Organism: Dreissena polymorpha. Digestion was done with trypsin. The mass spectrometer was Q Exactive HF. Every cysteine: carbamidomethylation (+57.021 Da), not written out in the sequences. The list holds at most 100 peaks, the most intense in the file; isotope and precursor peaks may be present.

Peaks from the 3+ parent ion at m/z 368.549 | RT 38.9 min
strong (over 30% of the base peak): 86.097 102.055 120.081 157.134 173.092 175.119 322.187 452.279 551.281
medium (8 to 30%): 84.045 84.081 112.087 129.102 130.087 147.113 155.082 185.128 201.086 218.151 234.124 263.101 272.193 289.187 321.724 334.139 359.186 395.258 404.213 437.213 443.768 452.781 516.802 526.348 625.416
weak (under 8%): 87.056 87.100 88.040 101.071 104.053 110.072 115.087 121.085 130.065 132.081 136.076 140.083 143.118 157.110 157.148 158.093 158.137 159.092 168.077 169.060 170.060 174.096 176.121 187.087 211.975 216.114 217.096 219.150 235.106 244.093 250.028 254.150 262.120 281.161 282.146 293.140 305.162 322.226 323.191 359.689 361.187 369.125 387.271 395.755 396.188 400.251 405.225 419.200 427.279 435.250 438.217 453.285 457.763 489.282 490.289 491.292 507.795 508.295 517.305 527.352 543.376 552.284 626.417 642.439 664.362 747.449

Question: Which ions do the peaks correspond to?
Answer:
| m/z | ion |
|---|---|
| 84.045 | immonium E-H2O |
| 86.097 | immonium L/I |
| 87.056 | immonium N |
| 87.100 | immonium L/I iso1 |
| 102.055 | immonium E |
| 112.087 | immonium R-NH3 |
| 120.081 | immonium F |
| 121.085 | immonium F iso1 |
| 158.093 | y1-NH3+ |
| 173.092 | a2+ |
| 174.096 | a2+ iso1 |
| 175.119 | y1+ |
| 176.121 | y1+ iso1 |
| 201.086 | b2+ |
| 234.124 | internal NF-CO |
| 244.093 | internal EN |
| 262.120 | internal NF |
| 272.193 | y4++ |
| 321.724 | y5++ |
| 322.226 | y5++ iso1 |
| 361.187 | internal NFV |
| 395.258 | y6++ |
| 427.279 | y3-NH3+ |
| 443.768 | y7-NH3++ |
| 452.279 | y7++ |
| 452.781 | y7++ iso1 |
| 453.285 | y7++ iso2 |
| 507.795 | y8-H2O++ |
| 508.295 | y8-H2O++ iso1 |
| 516.802 | y8++ |
| 517.305 | y8++ iso1 |
| 526.348 | y4-NH3+ |
| 527.352 | y4-NH3+ iso1 |
| 543.376 | y4+ |
| 625.416 | y5-NH3+ |
| 626.417 | y5-NH3+ iso1 |
| 642.439 | y5+ |

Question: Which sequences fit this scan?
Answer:
  AENFVVLRR (99%)

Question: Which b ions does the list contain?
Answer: b2.

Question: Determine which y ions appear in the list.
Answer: y1, y4, y5, y6, y7 and y8.

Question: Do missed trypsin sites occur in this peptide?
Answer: Total missed: 1 (after R8).

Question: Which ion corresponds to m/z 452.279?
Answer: The ion at m/z 452.279 is y7++, corresponding to the last 7 residues (NFVVLRR), charge 2+.